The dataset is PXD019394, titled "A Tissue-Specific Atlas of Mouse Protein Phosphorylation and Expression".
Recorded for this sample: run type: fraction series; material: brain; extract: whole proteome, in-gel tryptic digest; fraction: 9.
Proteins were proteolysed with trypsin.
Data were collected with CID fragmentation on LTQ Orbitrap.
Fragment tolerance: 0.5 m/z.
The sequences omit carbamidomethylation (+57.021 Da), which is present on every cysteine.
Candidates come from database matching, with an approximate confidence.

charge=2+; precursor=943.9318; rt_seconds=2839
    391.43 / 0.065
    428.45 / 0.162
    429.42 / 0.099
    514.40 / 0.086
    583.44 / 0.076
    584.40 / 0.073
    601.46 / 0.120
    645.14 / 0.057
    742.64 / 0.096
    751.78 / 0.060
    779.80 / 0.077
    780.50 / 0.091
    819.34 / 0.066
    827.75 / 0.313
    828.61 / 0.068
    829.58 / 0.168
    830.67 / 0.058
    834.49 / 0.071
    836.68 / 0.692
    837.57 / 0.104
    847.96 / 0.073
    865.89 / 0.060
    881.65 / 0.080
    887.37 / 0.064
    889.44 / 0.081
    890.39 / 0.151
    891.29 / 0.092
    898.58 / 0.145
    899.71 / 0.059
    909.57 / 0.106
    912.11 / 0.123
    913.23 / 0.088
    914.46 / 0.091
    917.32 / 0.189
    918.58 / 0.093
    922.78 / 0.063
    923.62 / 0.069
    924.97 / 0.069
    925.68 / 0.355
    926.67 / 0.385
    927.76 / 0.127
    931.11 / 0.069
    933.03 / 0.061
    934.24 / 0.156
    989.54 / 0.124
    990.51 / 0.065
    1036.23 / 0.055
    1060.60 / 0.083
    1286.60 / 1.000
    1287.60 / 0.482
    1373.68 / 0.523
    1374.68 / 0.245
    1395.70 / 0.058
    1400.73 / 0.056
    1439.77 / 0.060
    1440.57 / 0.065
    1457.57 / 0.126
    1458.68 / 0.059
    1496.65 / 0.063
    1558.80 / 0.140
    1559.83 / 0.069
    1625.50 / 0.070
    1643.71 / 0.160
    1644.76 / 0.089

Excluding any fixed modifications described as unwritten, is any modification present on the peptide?
No modifications to list.

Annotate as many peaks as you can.
y(3) +FPK: 391.43
y(7): 829.58
y(8) +C: 989.54
y(9) +A: 1060.60
y(11) +PE: 1286.60
y(12) +S: 1373.68
y(14) +GQ: 1558.80
y(15) 2+ +L: 836.68
b(5): 514.40
b(6) +S: 601.46
b(9) +PEA: 898.58
b(13): 1395.70
b(14) +T: 1496.65
b(15) +F: 1643.71
b(6)-H2O: 583.44
y(6) or y(13)-H2O 2+: 742.64
y(15)-H2O 2+ or b(8): 827.75
y(7) 13C: 830.67
b(9) 13C: 899.71
y(8) 13C: 990.51
y(11) 13C: 1287.60
y(12) 13C: 1374.68
y(14) 13C: 1559.83
b(15) 13C: 1644.76

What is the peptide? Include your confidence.
SQLGQSPEACSSYTFPK (prob. 99%)